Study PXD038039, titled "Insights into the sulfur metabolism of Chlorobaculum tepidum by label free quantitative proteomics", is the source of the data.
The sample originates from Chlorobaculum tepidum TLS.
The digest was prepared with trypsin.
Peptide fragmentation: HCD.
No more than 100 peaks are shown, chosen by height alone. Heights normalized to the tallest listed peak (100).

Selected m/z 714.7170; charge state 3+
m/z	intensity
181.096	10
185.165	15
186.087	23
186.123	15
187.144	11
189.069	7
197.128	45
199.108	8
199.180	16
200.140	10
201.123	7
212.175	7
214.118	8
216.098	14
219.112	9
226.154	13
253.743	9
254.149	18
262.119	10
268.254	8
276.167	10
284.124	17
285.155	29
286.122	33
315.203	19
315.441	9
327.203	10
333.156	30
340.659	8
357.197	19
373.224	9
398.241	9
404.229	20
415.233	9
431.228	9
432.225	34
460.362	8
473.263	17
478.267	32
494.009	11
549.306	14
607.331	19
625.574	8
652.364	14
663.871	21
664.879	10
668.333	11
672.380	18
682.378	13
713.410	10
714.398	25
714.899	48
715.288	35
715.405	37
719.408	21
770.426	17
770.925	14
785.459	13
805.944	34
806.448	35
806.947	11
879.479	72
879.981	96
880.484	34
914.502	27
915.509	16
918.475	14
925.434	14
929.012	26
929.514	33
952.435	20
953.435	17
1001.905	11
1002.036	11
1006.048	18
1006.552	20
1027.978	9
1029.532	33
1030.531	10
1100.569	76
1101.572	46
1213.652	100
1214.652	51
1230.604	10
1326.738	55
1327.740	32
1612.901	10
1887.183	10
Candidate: MGPVFANVILADEINRSPAK (confidence 99%)
Mods: none | Molecular formula: C95H156N26O28S | Mass error: -0.5 ppm | Explained intensity: 65% | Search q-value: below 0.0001 | Protein match: Magnesium chelatase, subunit I, putative (CT0063, Q8KGA5) | Location: 108-127 | Taxon: Chlorobaculum tepidum | Measured neutral mass: 2141.129 Da | Residues whose order the peaks leave open: N7-V8, N15-S17, P18-K20
Interpreted peaks:
186.087  AN internal
186.123  NV-CO internal
189.069  b2
197.128  PV internal
200.140  y2-H2O
201.123  y2-NH3
214.118  NV internal
219.112  FA internal
254.149  GPV internal
285.155  ANV internal
286.122  b3
315.203  y3
327.203  NVI internal
333.156  FAN internal
398.241  ANVI internal
415.233  PVFA internal
432.225  VFAN internal
607.331  y11++
663.871  y12++
672.380  y6
770.426  y14++
770.925  y14++ iso1
785.459  y7
805.944  y15++
806.448  y15++ iso1
806.947  y15++ iso2
879.479  y16++
879.981  y16++ iso1
880.484  y16++ iso2
914.502  y8
915.509  y8 iso1
929.012  y17++
929.514  y17++ iso1
1006.048  y19++
1006.552  y19++ iso1
1029.532  y9
1030.531  y9 iso1
1100.569  y10
1101.572  y10 iso1
1213.652  y11
1214.652  y11 iso1
1326.738  y12
1327.740  y12 iso1